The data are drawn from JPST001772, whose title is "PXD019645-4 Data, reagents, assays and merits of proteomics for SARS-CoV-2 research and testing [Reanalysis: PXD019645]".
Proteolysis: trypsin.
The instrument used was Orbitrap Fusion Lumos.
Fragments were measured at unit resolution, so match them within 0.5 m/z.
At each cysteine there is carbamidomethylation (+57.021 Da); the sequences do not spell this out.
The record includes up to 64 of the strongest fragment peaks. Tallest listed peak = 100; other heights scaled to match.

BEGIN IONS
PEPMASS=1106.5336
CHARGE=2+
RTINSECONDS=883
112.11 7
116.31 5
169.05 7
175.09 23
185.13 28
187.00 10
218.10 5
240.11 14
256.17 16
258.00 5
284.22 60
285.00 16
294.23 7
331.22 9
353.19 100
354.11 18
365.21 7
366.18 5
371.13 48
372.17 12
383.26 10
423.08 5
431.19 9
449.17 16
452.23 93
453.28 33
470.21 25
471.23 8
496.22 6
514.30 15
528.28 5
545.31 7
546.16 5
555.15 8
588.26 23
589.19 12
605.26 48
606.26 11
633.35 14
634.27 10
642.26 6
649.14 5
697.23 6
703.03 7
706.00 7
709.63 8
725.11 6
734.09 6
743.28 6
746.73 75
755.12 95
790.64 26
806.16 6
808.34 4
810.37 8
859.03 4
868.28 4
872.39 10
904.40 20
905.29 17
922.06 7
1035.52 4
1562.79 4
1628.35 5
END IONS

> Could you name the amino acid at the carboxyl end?
Residue: arginine (R).

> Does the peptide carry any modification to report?
Yes, this peptide has acetylation on the N-terminus.

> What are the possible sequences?
(ac)-AAVSVYAPPVGGFSFDNCRR [very high]

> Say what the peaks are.
ion	m/z
y1	175.09
y2	331.22
y4	605.26
y13(2+)	755.12
y14(2+)	790.64
y15(2+)	872.39
b2	185.13
b3	284.22
b4	371.13
b5	470.21
b6	633.35
y4-17	588.26
y14-17	1562.79
b4-18	353.19
b5-18	452.23
a3	256.17
b4-18 iso1	354.11
b4 iso1	372.17
b5-18 iso1	453.28
b5 iso1	471.23
y4-17 iso1	589.19
y4 iso1	606.26

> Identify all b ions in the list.
b2, b3, b4, b5 and b6.

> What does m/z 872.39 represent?
The ion y15(2+) accounts for m/z 872.39: the last 15 residues (YAPPVGGFSFDNCRR), charge 2+.

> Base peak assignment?
m/z 353.19 represents b4-18, namely the first 4 residues (AAVS), charge 1+ after loss of water.

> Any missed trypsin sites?
It contains 1, located after R19.